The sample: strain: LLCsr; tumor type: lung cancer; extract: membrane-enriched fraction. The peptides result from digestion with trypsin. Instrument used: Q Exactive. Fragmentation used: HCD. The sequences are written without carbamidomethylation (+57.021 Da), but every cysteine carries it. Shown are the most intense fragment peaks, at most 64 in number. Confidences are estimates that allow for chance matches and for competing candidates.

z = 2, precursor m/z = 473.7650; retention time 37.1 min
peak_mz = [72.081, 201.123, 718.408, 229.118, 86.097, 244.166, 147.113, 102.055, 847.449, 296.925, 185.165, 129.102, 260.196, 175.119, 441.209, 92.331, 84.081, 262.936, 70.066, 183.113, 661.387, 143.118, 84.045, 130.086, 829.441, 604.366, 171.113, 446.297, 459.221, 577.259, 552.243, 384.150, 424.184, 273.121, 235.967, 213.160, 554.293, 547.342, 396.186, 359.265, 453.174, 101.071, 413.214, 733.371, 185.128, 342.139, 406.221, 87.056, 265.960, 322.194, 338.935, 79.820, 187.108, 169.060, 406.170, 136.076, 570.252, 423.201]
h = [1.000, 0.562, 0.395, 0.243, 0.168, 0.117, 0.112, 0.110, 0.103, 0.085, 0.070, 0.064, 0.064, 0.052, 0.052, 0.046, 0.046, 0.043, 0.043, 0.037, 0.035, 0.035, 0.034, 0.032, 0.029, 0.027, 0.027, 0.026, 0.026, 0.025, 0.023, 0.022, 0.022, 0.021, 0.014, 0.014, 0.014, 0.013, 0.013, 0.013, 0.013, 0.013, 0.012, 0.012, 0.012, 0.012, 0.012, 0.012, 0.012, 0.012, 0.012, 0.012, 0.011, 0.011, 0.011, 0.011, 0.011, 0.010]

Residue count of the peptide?
10 residues.

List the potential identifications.
#1 VEGGGTSVIK (0.99)

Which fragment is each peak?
[(72.08, "V immonium"), (84.05, "E-H2O immonium"), (84.08, "K-NH3 immonium"), (86.10, "L/I immonium"), (102.06, "E immonium"), (129.10, "y1-H2O"), (130.09, "y1-NH3"), (147.11, "y1"), (185.17, "VI-CO internal"), (187.11, "SV internal"), (201.12, "a2"), (213.16, "VI internal"), (229.12, "b2"), (260.20, "y2"), (273.12, "GGGT internal"), (322.19, "y7-H2O++"), (359.27, "y3"), (446.30, "y4"), (547.34, "y5"), (570.25, "b7-H2O"), (604.37, "y6"), (661.39, "y7"), (718.41, "y8"), (829.44, "y9-H2O"), (847.45, "y9")]

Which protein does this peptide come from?
Syndecan-1 (Sdc1, P18828), residues 181 to 190.